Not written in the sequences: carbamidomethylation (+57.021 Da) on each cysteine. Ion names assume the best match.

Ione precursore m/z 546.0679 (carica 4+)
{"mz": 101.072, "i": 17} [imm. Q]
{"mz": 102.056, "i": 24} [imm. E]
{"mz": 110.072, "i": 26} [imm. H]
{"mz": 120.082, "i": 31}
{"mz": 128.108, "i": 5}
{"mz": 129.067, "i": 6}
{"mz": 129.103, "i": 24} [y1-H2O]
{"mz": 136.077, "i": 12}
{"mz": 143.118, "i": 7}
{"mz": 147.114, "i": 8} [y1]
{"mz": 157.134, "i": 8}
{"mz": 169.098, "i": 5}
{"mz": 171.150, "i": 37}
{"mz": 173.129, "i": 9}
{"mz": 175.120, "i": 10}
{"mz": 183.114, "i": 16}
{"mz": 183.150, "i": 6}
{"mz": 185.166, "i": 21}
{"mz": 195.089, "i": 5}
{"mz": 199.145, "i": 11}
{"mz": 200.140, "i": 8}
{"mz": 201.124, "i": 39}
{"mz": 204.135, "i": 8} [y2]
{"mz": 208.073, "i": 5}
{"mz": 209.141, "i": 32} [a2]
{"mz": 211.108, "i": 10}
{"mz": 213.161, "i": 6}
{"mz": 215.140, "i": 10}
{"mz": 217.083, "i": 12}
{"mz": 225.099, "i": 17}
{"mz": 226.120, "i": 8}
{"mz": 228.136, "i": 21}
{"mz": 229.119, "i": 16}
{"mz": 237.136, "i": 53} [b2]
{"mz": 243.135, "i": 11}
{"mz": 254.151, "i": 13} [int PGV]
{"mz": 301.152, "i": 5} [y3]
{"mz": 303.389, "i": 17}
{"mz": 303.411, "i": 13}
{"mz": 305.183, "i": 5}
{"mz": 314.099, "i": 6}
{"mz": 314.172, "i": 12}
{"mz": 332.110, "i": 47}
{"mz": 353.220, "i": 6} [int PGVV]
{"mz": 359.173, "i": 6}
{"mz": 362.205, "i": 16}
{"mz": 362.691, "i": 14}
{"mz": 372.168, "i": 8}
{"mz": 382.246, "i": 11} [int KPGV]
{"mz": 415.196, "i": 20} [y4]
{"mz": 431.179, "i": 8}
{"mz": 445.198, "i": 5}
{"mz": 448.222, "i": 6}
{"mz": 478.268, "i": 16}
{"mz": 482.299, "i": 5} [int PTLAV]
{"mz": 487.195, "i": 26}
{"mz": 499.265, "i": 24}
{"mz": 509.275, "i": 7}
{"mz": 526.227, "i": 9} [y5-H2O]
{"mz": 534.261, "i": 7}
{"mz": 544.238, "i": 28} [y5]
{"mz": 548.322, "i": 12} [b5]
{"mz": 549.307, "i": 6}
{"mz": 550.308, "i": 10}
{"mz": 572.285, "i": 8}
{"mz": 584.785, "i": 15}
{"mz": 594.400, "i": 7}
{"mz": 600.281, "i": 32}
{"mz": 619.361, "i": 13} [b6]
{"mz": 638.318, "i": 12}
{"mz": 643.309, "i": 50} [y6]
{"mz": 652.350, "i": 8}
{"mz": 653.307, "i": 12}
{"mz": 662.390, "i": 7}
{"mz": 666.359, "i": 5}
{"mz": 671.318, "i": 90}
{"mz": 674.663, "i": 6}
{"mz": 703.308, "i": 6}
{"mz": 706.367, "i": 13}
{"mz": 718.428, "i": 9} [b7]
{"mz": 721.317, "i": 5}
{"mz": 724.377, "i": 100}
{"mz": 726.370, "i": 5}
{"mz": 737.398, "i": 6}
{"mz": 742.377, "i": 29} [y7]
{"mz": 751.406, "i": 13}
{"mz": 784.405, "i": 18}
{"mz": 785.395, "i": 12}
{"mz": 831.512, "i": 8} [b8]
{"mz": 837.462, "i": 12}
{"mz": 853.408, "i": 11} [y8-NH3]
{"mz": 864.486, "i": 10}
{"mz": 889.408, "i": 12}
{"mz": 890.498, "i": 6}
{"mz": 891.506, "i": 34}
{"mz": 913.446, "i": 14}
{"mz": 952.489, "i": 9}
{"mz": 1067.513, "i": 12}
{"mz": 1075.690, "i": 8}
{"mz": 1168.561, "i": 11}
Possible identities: {"HVPTLAVLKPGVVQVVEND[Dehydrated]GK": "fairly confident, 90%"}
Modifications: dehydration on D19
Calculated mass: 2180.2317 Da
Precursor error: +4.9 ppm
Matched intensity: 27%
Bonds covered: 12 of 20
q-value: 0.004
Source protein: ATP synthase F(1) complex subunit delta, mitochondrial (ATPsyndelta, Q9W2X6)
Organism: Drosophila melanogaster
Observed mass: 2180.242 Da

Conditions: Sample from Drosophila melanogaster. Digest: trypsin. Which fragmentation method? HCD.